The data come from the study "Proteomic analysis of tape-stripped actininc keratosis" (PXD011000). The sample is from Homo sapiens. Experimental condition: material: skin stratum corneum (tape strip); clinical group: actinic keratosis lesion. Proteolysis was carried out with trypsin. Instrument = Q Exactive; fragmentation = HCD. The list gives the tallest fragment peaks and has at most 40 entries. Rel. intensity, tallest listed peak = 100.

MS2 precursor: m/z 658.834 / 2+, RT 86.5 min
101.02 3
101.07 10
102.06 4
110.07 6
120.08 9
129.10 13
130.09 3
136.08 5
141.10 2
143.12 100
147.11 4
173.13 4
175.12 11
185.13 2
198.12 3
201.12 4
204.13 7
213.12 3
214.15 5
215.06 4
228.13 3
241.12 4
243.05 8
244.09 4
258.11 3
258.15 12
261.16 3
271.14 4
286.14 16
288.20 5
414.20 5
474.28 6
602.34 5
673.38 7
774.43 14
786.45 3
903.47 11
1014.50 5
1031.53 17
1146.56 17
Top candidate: (cam)-LDQETAQWLR
Chance of being right: 0.85
Also possible: none close
Molecular formula: C57H89N17O19 | Calculated monoisotopic mass: 1315.6521 Da | Explained intensity: 72% | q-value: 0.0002 | Source protein: Phosphopentomutase (PGM2, Q96G03) | Position in protein: 15-24 | Precursor neutral mass: 1315.653 Da | Order not fixed by the main ion series: none
Peaks accounted for: y1 +R 175.12 | y2 +L 288.20 | y3 +W 474.28 | y4 +Q 602.34 | y5 +A 673.38 | y6 +T 774.43 | y7 +E 903.47 | y8 +Q 1031.53 | y9 +D 1146.56 | b2 +(cam)-LD 286.14 | b3 +Q 414.20 | y8-NH3 1014.50 | a1 143.12 | a2 258.15 | internal-DQ 244.09 | internal-QE 258.11 | imm(Q) 101.07 | imm(E) 102.06